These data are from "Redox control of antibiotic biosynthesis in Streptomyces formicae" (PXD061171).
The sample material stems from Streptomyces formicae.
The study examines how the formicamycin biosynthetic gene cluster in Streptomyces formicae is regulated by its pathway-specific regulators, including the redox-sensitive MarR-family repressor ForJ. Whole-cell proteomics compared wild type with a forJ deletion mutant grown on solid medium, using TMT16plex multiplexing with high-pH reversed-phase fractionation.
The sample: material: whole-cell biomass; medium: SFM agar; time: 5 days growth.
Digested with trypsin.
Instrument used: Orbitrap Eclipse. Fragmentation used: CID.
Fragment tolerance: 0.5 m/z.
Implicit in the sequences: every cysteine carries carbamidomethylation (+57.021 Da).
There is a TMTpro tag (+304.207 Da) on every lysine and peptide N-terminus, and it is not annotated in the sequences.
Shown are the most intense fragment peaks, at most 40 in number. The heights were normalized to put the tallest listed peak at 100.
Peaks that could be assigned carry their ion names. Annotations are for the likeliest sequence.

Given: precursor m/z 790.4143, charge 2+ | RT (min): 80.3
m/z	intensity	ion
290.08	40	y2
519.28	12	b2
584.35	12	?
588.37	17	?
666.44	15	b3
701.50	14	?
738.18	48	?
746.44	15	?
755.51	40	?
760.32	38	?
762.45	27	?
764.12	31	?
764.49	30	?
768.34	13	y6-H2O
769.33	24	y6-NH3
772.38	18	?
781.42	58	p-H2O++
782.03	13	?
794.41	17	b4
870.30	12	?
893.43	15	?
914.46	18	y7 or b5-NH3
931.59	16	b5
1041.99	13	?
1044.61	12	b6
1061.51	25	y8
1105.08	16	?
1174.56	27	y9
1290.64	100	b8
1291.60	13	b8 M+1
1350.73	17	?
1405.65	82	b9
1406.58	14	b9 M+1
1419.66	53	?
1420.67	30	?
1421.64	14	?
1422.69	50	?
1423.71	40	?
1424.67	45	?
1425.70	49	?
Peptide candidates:
1) TLFQHLMDDR (99%)
Error: -0.5 ppm
Cleavages seen: 8 of 9
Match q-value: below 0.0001
Taxon: Streptomyces formicae
Precursor neutral mass: 1578.814 Da